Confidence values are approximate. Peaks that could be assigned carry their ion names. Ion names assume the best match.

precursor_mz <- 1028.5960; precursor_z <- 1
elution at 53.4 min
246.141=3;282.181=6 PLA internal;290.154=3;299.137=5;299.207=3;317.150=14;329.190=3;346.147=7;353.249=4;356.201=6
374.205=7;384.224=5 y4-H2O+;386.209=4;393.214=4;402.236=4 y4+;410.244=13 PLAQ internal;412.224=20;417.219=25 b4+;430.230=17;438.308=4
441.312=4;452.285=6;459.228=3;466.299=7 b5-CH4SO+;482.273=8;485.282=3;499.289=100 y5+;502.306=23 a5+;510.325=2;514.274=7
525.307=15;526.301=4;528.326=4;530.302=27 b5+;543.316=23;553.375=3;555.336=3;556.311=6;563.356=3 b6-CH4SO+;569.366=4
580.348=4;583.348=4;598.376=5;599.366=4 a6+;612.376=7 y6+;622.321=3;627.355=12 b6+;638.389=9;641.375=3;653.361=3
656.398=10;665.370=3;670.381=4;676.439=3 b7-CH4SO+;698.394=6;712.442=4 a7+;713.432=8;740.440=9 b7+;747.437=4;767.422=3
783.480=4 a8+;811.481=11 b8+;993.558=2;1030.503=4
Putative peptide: VLM[Oxidation]GLPLAQA
Reliability: confident
Other candidates: none
Modifications: oxidation on M3; Elemental formula: C46H81N11O13S; Error: +14.7 ppm; Bonds covered: 5 of 9; Protein match: Ly-6/neurotoxin-like protein 1 (LYNX1, P0DP58); Species: Homo sapiens; Order taken from the database: V1-G4, Q9-A10

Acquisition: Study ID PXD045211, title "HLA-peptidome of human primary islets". The sample was sourced from Homo sapiens. Sample details: material: pancreatic islets; clinical group: non-diabetic donor; treatment: none (untreated); extract: HLA class I-bound peptides (W6/32 immunoprecipitation). Keep in mind that nobody digested this sample with a protease before measuring it. Instrument: timsTOF SCP.